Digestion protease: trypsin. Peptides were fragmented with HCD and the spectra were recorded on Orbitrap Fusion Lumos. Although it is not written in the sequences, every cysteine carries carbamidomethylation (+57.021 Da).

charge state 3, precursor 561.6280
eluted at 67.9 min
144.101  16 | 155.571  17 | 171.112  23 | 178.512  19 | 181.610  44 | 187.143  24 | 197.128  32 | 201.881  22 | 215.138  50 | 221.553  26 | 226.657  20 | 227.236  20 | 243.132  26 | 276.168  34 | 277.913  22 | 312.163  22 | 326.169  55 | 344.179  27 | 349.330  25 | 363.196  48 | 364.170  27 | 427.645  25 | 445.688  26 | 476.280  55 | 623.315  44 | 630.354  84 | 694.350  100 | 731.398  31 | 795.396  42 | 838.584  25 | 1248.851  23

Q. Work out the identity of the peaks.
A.
171.112 → int VA
187.143 → a2
197.128 → b2-H2O
215.138 → b2
243.132 → int EI
276.168 → y2
312.163 → y5(2+)
326.169 → b3-H2O
344.179 → b3
363.196 → y3
476.280 → y4
623.315 → y5
630.354 → y6-CH4SO
694.350 → y6
731.398 → y7-CH4SO
795.396 → y7

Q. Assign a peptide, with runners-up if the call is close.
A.
#1 LTEIVANFTAM[+15.9949]ISTR (prob. 99%)

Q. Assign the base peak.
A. The ion observed at m/z 694.350 is y6. It represents the last 6 residues (AMISTR), charge 1+.

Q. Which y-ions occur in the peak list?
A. y2, y3, y4, y5, y6 and y7.